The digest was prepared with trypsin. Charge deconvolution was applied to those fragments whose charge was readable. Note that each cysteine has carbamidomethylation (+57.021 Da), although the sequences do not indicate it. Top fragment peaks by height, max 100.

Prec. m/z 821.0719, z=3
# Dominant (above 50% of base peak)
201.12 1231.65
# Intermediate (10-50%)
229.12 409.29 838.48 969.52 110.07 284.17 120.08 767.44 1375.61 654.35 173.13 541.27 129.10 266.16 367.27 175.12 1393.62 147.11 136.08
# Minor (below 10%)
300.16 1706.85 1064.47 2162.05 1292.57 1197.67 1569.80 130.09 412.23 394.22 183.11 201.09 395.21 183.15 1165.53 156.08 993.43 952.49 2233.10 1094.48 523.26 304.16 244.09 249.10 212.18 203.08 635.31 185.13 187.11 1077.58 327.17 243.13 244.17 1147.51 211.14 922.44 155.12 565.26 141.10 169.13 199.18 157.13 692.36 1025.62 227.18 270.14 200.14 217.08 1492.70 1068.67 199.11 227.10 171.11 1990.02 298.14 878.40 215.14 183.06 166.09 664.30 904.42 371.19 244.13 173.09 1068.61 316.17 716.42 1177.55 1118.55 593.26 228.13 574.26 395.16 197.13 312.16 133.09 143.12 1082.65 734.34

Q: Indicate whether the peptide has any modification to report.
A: No reportable modification.

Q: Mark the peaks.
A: 147.11 y1+ | 284.17 y2+ | 412.23 y3+ | 541.27 y4+ | 654.35 y5+ | 767.44 y6+ | 838.48 y7+ | 969.52 y8+ | 1569.80 y14+ | 1706.85 y15+ | 1990.02 y18+ | 2162.05 y20+ | 2233.10 y21+ | 229.12 b2+ | 300.16 b3+ | 1064.47 b11+ | 1177.55 b12+ | 1292.57 b13+ | 1393.62 b14+ | 1492.70 b15+ | 904.42 b18++ | 129.10 y1-H2O+ | 130.09 y1-NH3+ | 266.16 y2-H2O+ | 394.22 y3-H2O+ | 395.21 y3-NH3+ | 523.26 y4-H2O+ | 952.49 y8-NH3+ | 1375.61 b14-H2O+ | 201.12 a2+ | 157.13 internal-LA-CO | 169.13 internal-PV-CO | 185.13 internal-LA | 197.13 internal-PV | 199.18 internal-LI-CO | 203.08 internal-MA | 215.14 internal-IE-CO | 217.08 internal-DT | 227.18 internal-LI | 243.13 internal-IE | 244.09 internal-AGD | 316.17 internal-MAL | 371.19 internal-IEQ | 110.07 immonium H

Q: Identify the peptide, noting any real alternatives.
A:
- DLAGDSPVHGDLDTVMALIEQHK (99%)

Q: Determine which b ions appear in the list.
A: b2, b3, b11, b12, b13, b14, b15 and b18.